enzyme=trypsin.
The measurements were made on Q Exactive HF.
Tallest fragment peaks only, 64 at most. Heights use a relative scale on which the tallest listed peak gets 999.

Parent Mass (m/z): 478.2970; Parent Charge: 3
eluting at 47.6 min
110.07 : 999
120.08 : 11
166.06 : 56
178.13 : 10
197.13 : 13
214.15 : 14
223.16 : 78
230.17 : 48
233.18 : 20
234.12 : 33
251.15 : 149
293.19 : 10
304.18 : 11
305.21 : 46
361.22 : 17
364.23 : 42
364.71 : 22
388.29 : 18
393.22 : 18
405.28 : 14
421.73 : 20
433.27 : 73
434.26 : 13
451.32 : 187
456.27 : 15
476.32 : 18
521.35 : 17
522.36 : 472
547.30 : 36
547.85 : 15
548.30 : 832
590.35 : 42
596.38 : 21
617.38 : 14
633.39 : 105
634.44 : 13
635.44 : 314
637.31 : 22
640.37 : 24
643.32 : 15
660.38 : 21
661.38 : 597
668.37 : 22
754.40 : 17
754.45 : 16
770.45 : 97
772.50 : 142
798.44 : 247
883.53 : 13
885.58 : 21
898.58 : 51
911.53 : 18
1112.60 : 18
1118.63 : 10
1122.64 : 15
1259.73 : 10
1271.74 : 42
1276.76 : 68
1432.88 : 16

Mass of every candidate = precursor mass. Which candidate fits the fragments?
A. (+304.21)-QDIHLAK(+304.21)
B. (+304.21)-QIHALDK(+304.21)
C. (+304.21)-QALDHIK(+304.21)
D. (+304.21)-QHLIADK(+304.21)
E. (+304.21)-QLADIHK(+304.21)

A: (+304.21)-QDIHLAK(+304.21).

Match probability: 99%
Labelled peaks: 451.32 = y1, 522.36 = y2, 635.44 = y3, 772.50 = y4, 885.58 = y5, 433.27 = b1, 548.30 = b2, 661.38 = b3, 798.44 = b4, 911.53 = b5, 456.27 = b5²⁺, 405.28 = a1, 633.39 = a3, 770.45 = a4, 883.53 = a5, 1432.88 = prec, 223.16 = int IH-CO, 251.15 = int IH, 364.23 = int IHL, 110.07 = imm H, 305.21 = cleaved tag